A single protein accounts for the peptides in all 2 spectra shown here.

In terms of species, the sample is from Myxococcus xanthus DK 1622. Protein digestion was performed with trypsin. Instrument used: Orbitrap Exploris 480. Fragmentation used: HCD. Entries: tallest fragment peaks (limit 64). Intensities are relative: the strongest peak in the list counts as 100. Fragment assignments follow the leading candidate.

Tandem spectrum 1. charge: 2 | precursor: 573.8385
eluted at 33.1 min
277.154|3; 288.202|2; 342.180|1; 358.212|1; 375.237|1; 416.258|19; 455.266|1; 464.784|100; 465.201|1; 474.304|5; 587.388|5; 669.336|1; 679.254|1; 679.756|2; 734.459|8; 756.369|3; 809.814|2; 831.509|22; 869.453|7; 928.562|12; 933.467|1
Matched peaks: 375.24 is y3, 474.30 is y4, 587.39 is y5, 734.46 is y6, 831.51 is y7, 416.26 is y7++, 928.56 is y8, 464.78 is y8++, 358.21 is y3-NH3, 342.18 is int(PPF), 455.27 is int(PPFI)
Putative IDs:
* FAPPFIVTVR, probability 0.99

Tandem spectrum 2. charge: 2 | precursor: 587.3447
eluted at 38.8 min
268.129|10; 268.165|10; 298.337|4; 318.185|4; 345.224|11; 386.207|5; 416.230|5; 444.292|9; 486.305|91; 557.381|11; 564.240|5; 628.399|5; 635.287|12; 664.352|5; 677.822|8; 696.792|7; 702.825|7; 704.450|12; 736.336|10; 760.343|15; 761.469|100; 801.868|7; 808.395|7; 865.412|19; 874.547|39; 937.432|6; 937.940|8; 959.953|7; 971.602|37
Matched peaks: 345.22 is y3, 444.29 is y4, 557.38 is y5, 704.45 is y6, 761.47 is y7, 874.55 is y8, 971.60 is y9, 486.31 is y9++, 268.17 is int(PLG)
Putative IDs:
* MAPLGFLVGLR, probability 0.99

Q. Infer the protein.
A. Acetylornithine aminotransferase (argD, P59318).

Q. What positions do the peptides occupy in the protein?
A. MAPLGFLVGLR (216-226), FAPPFIVTVR (389-398).

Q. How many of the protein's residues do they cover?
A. The coverage comes to 21 of 401 residues, or 5%.